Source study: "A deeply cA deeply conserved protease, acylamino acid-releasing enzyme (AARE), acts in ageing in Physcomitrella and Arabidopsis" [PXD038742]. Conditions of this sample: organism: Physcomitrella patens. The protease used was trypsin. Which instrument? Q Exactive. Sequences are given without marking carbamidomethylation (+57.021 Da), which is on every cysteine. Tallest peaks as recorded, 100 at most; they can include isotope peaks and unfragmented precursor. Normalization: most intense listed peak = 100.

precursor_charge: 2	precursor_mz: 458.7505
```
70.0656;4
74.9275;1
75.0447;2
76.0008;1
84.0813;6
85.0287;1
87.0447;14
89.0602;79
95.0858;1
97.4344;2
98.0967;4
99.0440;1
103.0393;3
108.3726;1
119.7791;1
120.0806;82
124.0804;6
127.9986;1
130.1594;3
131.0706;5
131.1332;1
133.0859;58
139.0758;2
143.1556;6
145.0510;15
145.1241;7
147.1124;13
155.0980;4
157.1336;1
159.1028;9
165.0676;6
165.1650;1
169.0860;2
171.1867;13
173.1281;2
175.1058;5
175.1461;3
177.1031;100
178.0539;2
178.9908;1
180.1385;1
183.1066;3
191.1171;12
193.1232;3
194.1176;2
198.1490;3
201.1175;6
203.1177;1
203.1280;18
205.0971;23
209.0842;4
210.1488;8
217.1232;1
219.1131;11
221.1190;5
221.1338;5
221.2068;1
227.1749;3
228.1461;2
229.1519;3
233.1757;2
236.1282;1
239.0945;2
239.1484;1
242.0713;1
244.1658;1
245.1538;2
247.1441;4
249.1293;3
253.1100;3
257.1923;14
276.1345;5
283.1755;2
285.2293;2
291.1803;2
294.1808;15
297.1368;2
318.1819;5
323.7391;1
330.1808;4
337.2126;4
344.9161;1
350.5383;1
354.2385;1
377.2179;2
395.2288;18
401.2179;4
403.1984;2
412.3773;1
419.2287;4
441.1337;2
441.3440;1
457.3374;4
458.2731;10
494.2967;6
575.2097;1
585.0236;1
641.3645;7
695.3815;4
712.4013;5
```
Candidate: GFAFVTFK
Probability: 99%
Modifications: none | Formula: C47H65N9O10 | Monoisotopic mass: 915.4854 Da | Precursor error: +1.1 ppm | Explained intensity: 40% | Backbone bonds with an ion: 6 of 7 | Measured neutral mass: 915.486 Da | Residues whose order the peaks leave open: G1-F2
Matched peaks:
  84.0813 K-NH3 immonium
  120.0806 F immonium
  147.1124 y1
  177.1031 a2
  205.0971 b2
  276.1345 b3
  294.1808 y2
  318.1819 int(AFV)
  377.2179 y3-H2O
  395.2288 y3
  419.2287 int(AFVT)
  494.2967 y4
  641.3645 y5
  695.3815 y6-NH3
  712.4013 y6